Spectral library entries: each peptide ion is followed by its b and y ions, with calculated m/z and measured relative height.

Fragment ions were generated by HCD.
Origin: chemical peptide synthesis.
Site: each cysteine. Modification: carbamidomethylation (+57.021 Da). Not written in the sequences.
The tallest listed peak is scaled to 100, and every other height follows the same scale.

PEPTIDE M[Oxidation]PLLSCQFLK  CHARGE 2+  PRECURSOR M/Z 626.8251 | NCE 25
147.113 17 y1
245.095 30 b2
260.197 10 y2
358.180 43 b3
407.265 12 y3
471.264 26 b4
504.781 8 y8^2
535.324 4 y4
553.307 26 y9^2
558.296 8 b5
695.354 21 y5
782.387 100 y6
846.385 7 b7
895.471 78 y7
993.453 8 b8
1008.555 37 y8
1105.607 23 y9
1106.537 9 b9

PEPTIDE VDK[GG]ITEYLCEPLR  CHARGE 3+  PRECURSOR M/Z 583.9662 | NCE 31
175.119 7 y1
193.132 2 y3^2
215.103 4 b2
288.203 1 y2
337.668 10 y5^2
385.256 33 y3
394.210 5 y6^2
400.711 1 b6^2
457.241 5 b3
475.742 2 y7^2
482.243 2 b7^2
514.298 25 y4
570.325 6 b4
671.372 3 b5
674.329 100 y5
768.398 2 y11^2
787.413 27 y6
800.415 17 b6
825.911 1 y12^2
950.476 12 y7
963.478 20 b7
1076.562 3 b8
1079.519 3 y8
1180.567 4 y9
1293.651 1 y10

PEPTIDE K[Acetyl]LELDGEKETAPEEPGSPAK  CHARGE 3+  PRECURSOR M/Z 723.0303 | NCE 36
147.113 15 y1
218.150 9 y2
278.658 2 y6^2
284.197 39 b2
315.203 49 y3
402.235 10 y4
413.239 36 b3
456.227 19 y9^2
459.256 6 y5
526.324 2 b4
556.309 100 y6
593.304 2 b10^2
641.350 6 b5
670.838 2 y13^2
685.352 13 y7
814.394 12 y8
821.384 3 y16^2
827.415 3 b7
877.926 5 y17^2
911.447 70 y9
942.447 9 y18^2
982.484 16 y10
1083.532 17 y11
1084.552 7 b9
1212.574 12 y12
1256.637 2 b11

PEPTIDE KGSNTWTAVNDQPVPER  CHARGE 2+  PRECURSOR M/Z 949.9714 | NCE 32
175.119 28 y1
186.124 5 b2
273.156 5 b3
304.162 3 y2
387.199 8 b4
401.214 69 y3
488.246 11 b5
597.336 45 y5
674.326 14 b6
725.394 97 y6
775.373 10 b7
840.421 11 y7
846.410 10 b8
945.479 13 b9
954.464 55 y8
1053.532 43 y9
1059.522 5 b10
1124.569 62 y10
1174.549 31 b11
1225.617 100 y11
1302.607 12 b12
1411.696 48 y12
1498.729 12 b14
1512.744 20 y13
1626.787 7 y14
1713.819 3 y15
1770.841 16 y16

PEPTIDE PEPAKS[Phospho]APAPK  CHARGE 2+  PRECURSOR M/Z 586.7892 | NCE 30
227.103 48 b2
244.166 20 y2
395.193 2 b4
412.255 6 y4
473.742 100 y9^2
483.293 4 y5
523.287 5 b5
650.291 4 y6
778.386 3 y7
929.413 3 b9
946.476 41 y9

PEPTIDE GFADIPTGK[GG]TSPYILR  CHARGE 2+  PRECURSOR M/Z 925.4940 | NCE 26
175.119 3 y1
205.097 5 b2
276.134 4 b3
288.203 4 y2
391.161 34 b4
401.287 1 y3
504.245 26 b5
574.825 1 y9^2
625.349 1 y10^2
661.403 8 y5
673.875 96 y11^2
702.346 1 b7
730.417 18 y12^2
748.435 6 y6
787.930 4 y13^2
823.449 7 y14^2
849.483 10 y7
896.983 2 y15^2
1001.505 4 b9
1091.621 3 y8
1102.553 2 b10
1148.642 8 y9
1189.585 3 b11
1249.690 6 y10
1346.743 100 y11
1459.827 2 y12
1562.785 1 b14
1574.854 1 y13

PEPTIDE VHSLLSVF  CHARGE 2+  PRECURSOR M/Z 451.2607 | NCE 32
166.086 100 y1
237.135 30 b2
265.155 5 y2
319.187 2 b6^2
324.167 19 b3
437.251 14 b4
550.335 18 b5
637.367 16 b6
736.435 2 b7

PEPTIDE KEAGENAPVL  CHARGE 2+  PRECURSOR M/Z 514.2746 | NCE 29
132.102 27 y1
231.170 3 y2
315.148 2 b6^2
328.223 27 y3
329.182 2 b3
350.667 23 b7^2
399.193 21 b8^2
399.260 2 y4
448.727 1 b9^2
515.246 3 b5
629.289 13 b6
700.326 100 b7
797.379 2 b8
896.447 38 b9

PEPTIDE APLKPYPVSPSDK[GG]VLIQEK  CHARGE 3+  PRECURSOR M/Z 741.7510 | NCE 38
147.113 38 y1
169.097 98 b2
276.155 45 y2
282.181 49 b3
335.700 4 b6^2
384.226 24 b7^2
404.214 57 y3
410.276 31 b4
507.329 12 b5
517.298 76 y4
587.327 5 y9^2
626.832 5 b12^2
630.382 87 y5
635.854 35 y10^2
670.392 100 b6
679.370 5 y11^2
729.451 52 y6
767.445 7 b7
777.430 12 y13^2
866.513 17 b8
953.545 27 b9
971.588 16 y7
1086.615 10 y8
1173.647 17 y9
1252.657 5 b12
1270.700 31 y10
1357.732 17 y11
1553.853 6 y13

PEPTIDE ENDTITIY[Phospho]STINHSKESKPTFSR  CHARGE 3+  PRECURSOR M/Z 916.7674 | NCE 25
175.119 2 y1
244.093 2 b2
359.120 5 b3
460.167 8 b4
573.251 7 b5
607.320 5 y5
652.341 2 y11^2
709.363 4 y12^2
765.905 3 y13^2
859.945 11 y15^2
899.406 7 b15^2
981.459 47 y16^2
1038.001 22 y17^2
1071.491 3 b18^2
1088.525 100 y18^2
1145.067 20 y19^2
1195.591 8 y20^2
1253.105 7 y21^2

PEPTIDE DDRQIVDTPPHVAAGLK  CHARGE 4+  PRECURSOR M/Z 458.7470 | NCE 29
147.113 9 y1
231.061 2 b2
258.114 4 b4^2
260.197 3 y2
297.180 2 y9^3
314.656 4 b5^2
317.218 2 y3
348.214 11 y7^2
387.162 5 b3
388.255 2 y4
396.740 14 y8^2
445.266 100 y9^2
495.790 20 y10^2
515.221 44 b4
534.642 2 y15^3
553.304 20 y11^2
558.361 4 y6
602.838 10 y12^2
628.305 46 b5
659.380 1 y13^2
695.420 5 y7
727.373 3 b6
792.473 19 y8
842.400 2 b7
889.525 11 y9

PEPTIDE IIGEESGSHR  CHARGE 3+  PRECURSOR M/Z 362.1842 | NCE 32
156.593 3 y2^2
175.119 64 y1
200.109 2 y3^2
227.175 6 b2
228.619 8 y4^2
272.135 11 y5^2
284.197 2 b3
312.178 19 y2
336.657 3 y6^2
399.210 16 y3
429.689 7 y8^2
456.231 50 y4
543.263 100 y5
672.306 64 y6
801.349 8 y7
858.370 35 y8

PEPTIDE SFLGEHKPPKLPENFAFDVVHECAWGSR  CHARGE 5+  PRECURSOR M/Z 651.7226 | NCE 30
175.119 6 y1
235.108 52 b2
262.151 4 y2
319.172 16 y3
348.192 5 b3
405.213 5 b4
487.601 2 b13^3
488.223 7 y12^3
501.714 54 y8^2
505.252 12 y4
525.616 2 b14^3
551.248 25 y9^2
574.638 4 b15^3
576.289 8 y5
600.783 24 y10^2
617.851 5 b11^2
658.296 45 y11^2
674.304 16 y17^3
711.999 2 y18^3
730.898 17 b13^2
731.830 100 y12^2
736.320 28 y6
767.349 50 y13^2
787.048 3 y20^3
787.920 37 b14^2
799.410 14 b7
819.399 31 y21^3
840.883 14 y14^2
861.454 18 b15^2
865.362 41 y7
896.973 10 b16^2
897.904 9 y15^2
962.426 5 y16^2
1002.421 52 y8
1010.952 16 y17^2
1101.489 16 y9
1200.558 2 y10
1315.585 2 y11